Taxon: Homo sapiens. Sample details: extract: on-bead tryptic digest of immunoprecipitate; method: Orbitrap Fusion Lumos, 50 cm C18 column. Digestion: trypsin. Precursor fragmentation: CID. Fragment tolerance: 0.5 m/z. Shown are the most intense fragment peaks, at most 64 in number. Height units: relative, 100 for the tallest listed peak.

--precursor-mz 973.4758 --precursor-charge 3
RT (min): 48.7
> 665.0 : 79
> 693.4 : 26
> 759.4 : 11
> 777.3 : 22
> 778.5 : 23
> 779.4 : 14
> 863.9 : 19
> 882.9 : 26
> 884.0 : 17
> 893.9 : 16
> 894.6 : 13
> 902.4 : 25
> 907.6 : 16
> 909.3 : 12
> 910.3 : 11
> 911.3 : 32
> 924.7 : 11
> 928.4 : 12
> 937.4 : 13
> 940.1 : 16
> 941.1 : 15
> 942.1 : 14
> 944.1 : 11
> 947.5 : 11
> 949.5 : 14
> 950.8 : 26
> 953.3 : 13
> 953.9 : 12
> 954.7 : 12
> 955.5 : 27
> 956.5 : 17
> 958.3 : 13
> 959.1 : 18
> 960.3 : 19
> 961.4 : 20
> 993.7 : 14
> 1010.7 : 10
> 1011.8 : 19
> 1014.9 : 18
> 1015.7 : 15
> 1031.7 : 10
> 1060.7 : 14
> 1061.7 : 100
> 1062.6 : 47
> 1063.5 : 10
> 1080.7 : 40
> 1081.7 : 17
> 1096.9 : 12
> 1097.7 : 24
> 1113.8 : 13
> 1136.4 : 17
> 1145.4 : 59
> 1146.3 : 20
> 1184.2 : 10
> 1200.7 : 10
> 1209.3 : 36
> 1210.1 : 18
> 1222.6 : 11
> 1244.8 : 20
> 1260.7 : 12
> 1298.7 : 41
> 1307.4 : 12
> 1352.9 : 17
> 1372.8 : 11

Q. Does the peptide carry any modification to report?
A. Modifications to report: none.

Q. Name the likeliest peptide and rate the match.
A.
  TLDTAKEMEITEVEPPGRLDSSTQDR (prob. 99%)

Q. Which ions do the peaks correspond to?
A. 665.0 is y12++ | 1145.4 is y20++ | 1080.7 is y19++ | 1209.3 is y21++ | 950.8 is y17++ | 693.4 is y6+ | 1244.8 is y22++ | 1014.9 is y18++ | 1352.9 is y24++ | 893.9 is y16++ | 1113.8 is b20++ | 759.4 is b7+ | 1372.8 is b25++

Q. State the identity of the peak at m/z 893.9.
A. The signal at m/z 893.9 is annotated y16++: the last 16 residues (TEVEPPGRLDSSTQDR), charge 2+.

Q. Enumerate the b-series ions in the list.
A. b7, b20 and b25.